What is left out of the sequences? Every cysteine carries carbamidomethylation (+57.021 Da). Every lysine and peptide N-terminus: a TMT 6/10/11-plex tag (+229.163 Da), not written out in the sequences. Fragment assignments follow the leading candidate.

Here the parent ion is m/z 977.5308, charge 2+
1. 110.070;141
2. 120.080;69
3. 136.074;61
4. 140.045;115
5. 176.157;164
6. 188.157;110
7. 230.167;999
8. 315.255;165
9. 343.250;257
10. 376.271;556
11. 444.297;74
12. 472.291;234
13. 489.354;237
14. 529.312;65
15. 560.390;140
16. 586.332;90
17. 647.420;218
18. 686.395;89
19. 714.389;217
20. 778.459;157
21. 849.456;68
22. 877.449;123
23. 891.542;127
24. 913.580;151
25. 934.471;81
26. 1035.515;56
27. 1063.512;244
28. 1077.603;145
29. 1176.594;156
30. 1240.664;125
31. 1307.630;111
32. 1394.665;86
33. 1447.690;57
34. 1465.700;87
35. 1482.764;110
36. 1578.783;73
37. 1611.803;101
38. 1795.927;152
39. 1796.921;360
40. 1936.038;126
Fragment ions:
mz,ion
376.271,y1
489.354,y2
560.390,y3
647.420,y4
778.459,y5
891.542,y6
1077.603,y8
1240.664,y9
1482.764,y12
1611.803,y13
343.250,b1
472.291,b2
529.312,b3
586.332,b4
714.389,b5
877.449,b6
934.471,b7
1063.512,b8
1176.594,b9
1307.630,b10
1394.665,b11
1465.700,b12
1578.783,b13
1447.690,b12-H2O
315.255,a1
444.297,a2
686.395,a5
849.456,a6
1035.515,a8
136.074,immonium Y
230.167,tag ion
Possible peptides:
  LEGGQYGELMSALK 99%
Chemical formula: C81[13C]8H146N18[15N]2O26S | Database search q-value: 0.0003 | Protein: TOG domain-containing protein (NEMVEDRAFT_v1g183698, A7RZB8) | Protein positions: 313-326 | Species: Nematostella vectensis | Neutral mass: 1953.047 Da | Order not fixed by the main ion series: none

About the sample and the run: Sample species: Nematostella vectensis. Sample conditions: material: decellularized mesoglea (extracellular matrix). The peptides come from proteins digested with trypsin. The measurements were made on Q Exactive.